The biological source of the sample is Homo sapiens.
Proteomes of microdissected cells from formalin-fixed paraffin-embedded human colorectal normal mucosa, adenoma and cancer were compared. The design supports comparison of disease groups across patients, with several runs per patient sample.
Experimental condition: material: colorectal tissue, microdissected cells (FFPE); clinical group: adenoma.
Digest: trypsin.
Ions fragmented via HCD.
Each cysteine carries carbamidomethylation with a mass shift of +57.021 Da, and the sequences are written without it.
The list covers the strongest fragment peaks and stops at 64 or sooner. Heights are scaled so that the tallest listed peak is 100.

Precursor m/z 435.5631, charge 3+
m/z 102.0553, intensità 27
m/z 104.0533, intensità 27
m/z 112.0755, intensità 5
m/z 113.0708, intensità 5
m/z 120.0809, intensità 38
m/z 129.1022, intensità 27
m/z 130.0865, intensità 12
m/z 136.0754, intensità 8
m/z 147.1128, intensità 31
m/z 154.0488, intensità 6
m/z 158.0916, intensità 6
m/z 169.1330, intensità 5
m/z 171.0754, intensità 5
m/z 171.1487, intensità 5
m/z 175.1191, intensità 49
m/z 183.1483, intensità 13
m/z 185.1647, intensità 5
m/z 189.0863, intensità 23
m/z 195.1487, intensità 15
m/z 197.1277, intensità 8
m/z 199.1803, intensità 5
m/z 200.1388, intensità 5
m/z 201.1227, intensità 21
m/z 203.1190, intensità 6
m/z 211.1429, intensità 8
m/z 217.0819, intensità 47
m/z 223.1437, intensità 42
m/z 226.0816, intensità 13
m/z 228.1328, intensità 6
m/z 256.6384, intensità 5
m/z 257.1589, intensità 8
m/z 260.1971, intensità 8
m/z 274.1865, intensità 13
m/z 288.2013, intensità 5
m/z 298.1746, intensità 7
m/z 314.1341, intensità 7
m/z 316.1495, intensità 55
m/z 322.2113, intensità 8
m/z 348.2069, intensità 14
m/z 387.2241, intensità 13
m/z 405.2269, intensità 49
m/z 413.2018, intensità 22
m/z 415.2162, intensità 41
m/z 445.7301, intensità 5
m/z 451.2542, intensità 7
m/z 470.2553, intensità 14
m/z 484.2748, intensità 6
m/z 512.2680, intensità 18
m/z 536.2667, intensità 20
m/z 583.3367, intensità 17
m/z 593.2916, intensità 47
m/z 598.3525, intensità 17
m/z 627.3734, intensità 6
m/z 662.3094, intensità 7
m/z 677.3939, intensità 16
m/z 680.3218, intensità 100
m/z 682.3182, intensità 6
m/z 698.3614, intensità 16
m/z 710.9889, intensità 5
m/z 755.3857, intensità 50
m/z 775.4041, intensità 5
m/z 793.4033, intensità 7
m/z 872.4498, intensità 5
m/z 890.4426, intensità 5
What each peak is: y6 at 680.3218 | b3 at 316.1495 | y1 at 175.1191 | y3 at 405.2269 | b2 at 217.0819 | y5 at 593.2916 | b4 at 415.2162 | M immonium at 104.0533 | E immonium at 102.0553 | a2 at 189.0863 | int(LS) at 201.1227 | y4 at 536.2667 | b5 at 512.2680 | y2 at 274.1865 | int(PL-CO) at 183.1483 | a4 at 387.2241 | int(VP) at 197.1277 | int(PL) at 211.1429 | y2-NH3 at 257.1589 | int(PLS) at 298.1746 | y7 at 793.4033 | y6-H2O at 662.3094 | y3 2+ at 203.1190 | a5 at 484.2748 | y1-NH3 at 158.0916 | int(VP-CO) at 169.1330 | y8 2+ at 445.7301 | y8 at 890.4426 | y8-H2O at 872.4498 | y7-H2O at 775.4041
Best hit: SEVVPLSGMMVR - high, 99%
Modified residues: none; Theoretical neutral mass: 1303.6628 Da; Bond coverage: 10 of 11; Source protein: Sickle tail protein homolog (KIAA1217, Q5T5P2); Position in protein: 874-885; Protein's organism: Homo sapiens; Order not shown by the fragments: S1-E2